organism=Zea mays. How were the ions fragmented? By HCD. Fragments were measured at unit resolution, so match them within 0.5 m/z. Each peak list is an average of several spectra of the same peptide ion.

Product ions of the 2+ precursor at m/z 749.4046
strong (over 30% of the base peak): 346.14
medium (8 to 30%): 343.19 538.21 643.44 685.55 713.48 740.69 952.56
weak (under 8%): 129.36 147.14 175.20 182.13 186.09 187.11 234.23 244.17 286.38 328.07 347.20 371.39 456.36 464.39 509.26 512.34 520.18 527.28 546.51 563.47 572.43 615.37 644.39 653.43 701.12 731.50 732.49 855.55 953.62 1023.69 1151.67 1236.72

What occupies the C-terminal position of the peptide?
Lysine (K)

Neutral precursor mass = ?
1496.795 Da; that is (m/z − 1.00728) times 2.

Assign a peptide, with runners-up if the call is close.
RAATTAAPPDAQLSK 99%

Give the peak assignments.
y1 147.14 | y2 234.23 | y5 546.51 | y8 855.55 | b6 572.43 | b7 643.44 | b10 952.56 | b11 1023.69 | b11^2+ 512.34 | b12 1151.67 | a7 615.37 | a13 1236.72 | parent-18^2+ 740.69 | b10 iso1 953.62

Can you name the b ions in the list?
b6, b7, b10, b11 and b12.